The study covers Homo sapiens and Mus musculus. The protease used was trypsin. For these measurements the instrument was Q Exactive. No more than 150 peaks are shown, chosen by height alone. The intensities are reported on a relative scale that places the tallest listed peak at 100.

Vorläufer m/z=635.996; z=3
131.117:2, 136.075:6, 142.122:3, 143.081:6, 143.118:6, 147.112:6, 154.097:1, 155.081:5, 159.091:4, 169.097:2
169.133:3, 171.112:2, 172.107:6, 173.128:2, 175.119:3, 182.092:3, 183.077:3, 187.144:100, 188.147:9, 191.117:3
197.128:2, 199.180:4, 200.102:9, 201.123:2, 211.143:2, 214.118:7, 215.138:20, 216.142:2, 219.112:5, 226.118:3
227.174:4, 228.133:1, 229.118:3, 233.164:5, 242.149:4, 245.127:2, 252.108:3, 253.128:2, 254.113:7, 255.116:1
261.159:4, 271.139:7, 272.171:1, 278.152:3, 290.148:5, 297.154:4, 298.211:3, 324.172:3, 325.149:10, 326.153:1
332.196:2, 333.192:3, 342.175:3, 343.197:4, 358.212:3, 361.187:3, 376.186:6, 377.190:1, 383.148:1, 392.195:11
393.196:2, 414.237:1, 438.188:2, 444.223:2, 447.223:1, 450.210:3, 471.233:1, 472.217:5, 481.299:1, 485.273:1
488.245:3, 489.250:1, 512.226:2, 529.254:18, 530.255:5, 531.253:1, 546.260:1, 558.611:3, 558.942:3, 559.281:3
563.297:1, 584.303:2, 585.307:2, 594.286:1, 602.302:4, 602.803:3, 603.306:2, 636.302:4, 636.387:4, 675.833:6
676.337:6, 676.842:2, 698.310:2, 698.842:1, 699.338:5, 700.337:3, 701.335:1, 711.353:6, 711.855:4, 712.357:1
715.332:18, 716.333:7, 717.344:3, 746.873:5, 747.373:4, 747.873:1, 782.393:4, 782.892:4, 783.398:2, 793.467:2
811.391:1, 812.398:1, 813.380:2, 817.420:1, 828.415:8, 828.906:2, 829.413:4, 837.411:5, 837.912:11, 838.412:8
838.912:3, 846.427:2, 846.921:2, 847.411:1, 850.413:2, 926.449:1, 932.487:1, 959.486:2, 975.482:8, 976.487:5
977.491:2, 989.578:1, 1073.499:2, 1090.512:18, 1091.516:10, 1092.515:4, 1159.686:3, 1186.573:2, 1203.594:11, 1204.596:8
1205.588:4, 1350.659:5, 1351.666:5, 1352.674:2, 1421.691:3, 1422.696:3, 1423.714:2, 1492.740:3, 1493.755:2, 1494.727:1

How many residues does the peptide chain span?
The peptide has 16 residues.

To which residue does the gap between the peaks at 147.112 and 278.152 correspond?
The distance between the peaks is 131.040, which fits the residue mass of methionine (M), 131.040.

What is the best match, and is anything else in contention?
TLQAAAFLDFLWHNMK (confidence 0.99)

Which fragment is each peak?
187.144 -> a2, 215.138 -> b2, 529.254 -> y4, 1090.512 -> y8, 715.332 -> y5, 392.195 -> y3, 1203.594 -> y9, 837.912 -> y14-NH3++, 1091.516 -> y8 isotope, 200.102 -> QA internal, 188.147 -> a2 isotope, 975.482 -> y7, 1204.596 -> y9 isotope, 838.412 -> y14-NH3++ isotope, 828.415 -> y6, 271.139 -> QAA internal, 214.118 -> AAA internal, 716.333 -> y5 isotope, 376.186 -> FLD internal, 172.107 -> QA-CO internal, 676.337 -> y10++ isotope, 711.353 -> y11++, 147.112 -> y1, 143.081 -> AA internal, 675.833 -> y10++, 1351.666 -> y10 isotope, 837.411 -> y14-H2O++, 1350.659 -> y10, 290.148 -> AAF internal, 233.164 -> FL-CO internal, 530.255 -> y4 isotope, 976.487 -> y7 isotope, 219.112 -> AF internal, 746.873 -> y12++, 343.197 -> b3, 829.413 -> y6 isotope, 159.091 -> immonium W, 782.892 -> y13++ isotope, 602.302 -> y9++, 711.855 -> y11++ isotope, 261.159 -> FL internal, 242.149 -> LQ internal, 782.393 -> y13++, 747.373 -> y12++ isotope, 1092.515 -> y8 2nd isotope, 488.245 -> y7++, 838.912 -> y14-NH3++ 2nd isotope, 602.803 -> y9++ isotope, 1421.691 -> y11, 361.187 -> AAAF internal, 278.152 -> y2, 191.117 -> AF-CO internal, 342.175 -> QAAA internal, 1422.696 -> y11 isotope, 1492.740 -> y12, 229.118 -> LD internal, 252.108 -> HN internal, 676.842 -> y10++ 2nd isotope, 201.123 -> LD-CO internal, 512.226 -> y4-NH3, 846.427 -> y14++, 846.921 -> y14++ isotope, 1493.755 -> y12 isotope, 977.491 -> y7 2nd isotope, 783.398 -> y13++ 2nd isotope, 393.196 -> y3 isotope, 216.142 -> b2 isotope, 1352.674 -> y10 2nd isotope, 1186.573 -> y9-NH3, 197.128 -> b2-H2O, 438.188 -> WHN internal, 603.306 -> y9++ 2nd isotope, 332.196 -> AFL internal, 698.310 -> y5-NH3, 383.148 -> HNM internal, 447.223 -> AFLD internal, 414.237 -> b4, 377.190 -> FLD internal isotope, 747.873 -> y12++ 2nd isotope, 811.391 -> y6-NH3, 712.357 -> y11++ 2nd isotope, 531.253 -> y4 2nd isotope, 485.273 -> b5, 812.398 -> y6-NH3 isotope

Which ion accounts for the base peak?
mz=187.144; ion=a2; description=the first 2 residues (TL), charge 1+, minus CO

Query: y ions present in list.
y1, y2, y3, y4, y5, y6, y7, y8, y9, y10, y11, y12, y13 and y14.

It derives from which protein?
Transducin beta-like protein 3 (TBL3, Q12788, Homo sapiens), residues 774 to 789.